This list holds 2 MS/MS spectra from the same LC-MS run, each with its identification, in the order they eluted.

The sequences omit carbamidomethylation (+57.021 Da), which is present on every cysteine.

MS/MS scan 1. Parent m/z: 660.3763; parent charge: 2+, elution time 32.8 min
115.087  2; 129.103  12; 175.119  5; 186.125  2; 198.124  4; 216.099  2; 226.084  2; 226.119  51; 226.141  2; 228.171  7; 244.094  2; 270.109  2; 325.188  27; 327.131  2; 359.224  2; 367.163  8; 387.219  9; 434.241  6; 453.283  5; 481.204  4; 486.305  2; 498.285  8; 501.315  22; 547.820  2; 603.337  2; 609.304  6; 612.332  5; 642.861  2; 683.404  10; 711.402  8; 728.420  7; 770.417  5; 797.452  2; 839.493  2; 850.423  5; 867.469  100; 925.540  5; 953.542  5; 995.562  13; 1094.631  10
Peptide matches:
  PQVKPGPDGGVLR (confidence 99%)
Intensity explained: 75%
Bonds covered: 6 of 12
From protein: Regulator of G-protein signaling 3 (RGS3, P49796)
Location: 377-389
Peaks accounted for: y9 867.469, b2 226.119, b3 325.188, y5 501.315, y10 995.562, y11 1094.631, PGPD internal 367.163, y10++ 498.285, VK internal 228.171, y9++ 434.241, y8 770.417, b4 453.283, y1 175.119, a2 198.124, PGPDGG internal 481.204, GPD internal 270.109, GPDG internal 327.131, y12-NH3++ 603.337, y11++ 547.820

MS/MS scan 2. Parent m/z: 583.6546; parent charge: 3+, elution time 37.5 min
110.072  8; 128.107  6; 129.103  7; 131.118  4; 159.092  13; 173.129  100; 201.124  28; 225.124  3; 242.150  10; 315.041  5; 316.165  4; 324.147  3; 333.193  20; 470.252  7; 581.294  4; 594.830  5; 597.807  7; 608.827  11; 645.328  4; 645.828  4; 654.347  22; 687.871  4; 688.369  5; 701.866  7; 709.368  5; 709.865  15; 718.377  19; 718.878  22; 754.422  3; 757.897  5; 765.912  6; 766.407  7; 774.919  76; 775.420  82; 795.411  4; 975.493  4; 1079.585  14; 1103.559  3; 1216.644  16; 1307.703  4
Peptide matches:
  TVLQLNERPVEHWK (confidence 99%)
Intensity explained: 81%
Bonds covered: 7 of 13
From protein: Regulator of G-protein signaling 3 (RGS3, P49796)
Location: 340-353
Peaks accounted for: a2 173.129, y12++ isotope 775.420, y12++ 774.919, b2 201.124, y11++ isotope 718.878, y10++ 654.347, y2 333.193, y11++ 718.377, y11-NH3++ 709.865, imm. W 159.092, LQ internal 242.150, imm. H 110.072, y3 470.252, y1-H2O 129.103, y9++ 597.807, y12-NH3++ 766.407, y12-H2O++ 765.912, y11-H2O++ 709.368, y6 795.411, y10-NH3++ 645.828, y2-NH3 316.165, HW internal 324.147

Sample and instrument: Sample: Homo sapiens. Peptides were fragmented with HCD.